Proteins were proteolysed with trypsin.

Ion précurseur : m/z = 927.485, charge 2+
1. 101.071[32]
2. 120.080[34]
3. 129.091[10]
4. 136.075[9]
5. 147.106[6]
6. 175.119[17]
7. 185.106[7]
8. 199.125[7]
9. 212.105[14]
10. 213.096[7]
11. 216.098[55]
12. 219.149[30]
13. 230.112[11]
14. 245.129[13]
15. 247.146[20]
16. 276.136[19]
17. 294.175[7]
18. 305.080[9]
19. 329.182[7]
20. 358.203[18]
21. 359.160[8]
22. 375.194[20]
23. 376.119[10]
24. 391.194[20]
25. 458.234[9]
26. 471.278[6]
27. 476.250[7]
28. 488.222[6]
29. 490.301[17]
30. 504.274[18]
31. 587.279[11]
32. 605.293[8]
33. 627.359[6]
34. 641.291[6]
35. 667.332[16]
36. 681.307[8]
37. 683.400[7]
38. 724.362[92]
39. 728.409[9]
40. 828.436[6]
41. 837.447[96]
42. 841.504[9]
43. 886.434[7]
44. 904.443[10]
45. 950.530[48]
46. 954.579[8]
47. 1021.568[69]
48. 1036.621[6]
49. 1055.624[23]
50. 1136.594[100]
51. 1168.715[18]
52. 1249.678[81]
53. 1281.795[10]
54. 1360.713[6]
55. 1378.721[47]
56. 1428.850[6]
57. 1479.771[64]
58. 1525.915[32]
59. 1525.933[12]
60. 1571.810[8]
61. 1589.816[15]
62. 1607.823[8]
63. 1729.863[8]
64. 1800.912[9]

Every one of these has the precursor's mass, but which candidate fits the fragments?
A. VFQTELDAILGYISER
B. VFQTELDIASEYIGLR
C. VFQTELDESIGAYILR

VFQTELDAILGYISER, candidate A.

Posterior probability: 0.99
Annotation:
101.071,imm Q
120.080,imm F
136.075,imm Y
175.119,y1
212.105,int QT-H2O
219.149,a2
230.112,int QT
247.146,b2
276.136,int FQ
391.194,y3
476.250,b4
504.274,y4
587.279,b5-H2O
605.293,b5
724.362,y6
837.447,y7
886.434,b8-H2O
904.443,b8
950.530,y8
1021.568,y9
1136.594,y10
1249.678,y11
1360.713,y12-H2O
1378.721,y12
1479.771,y13
1589.816,y14-H2O
1607.823,y14
Likely also present: TNIPFLLTLLTHPVFK (2+, m/z 927.55): b2 216.098, b3 329.182, y4 490.301, y5 627.359, y6 728.409, y8 954.579, y9 1055.624, y10 1168.715, y11 1281.795, y13 1525.915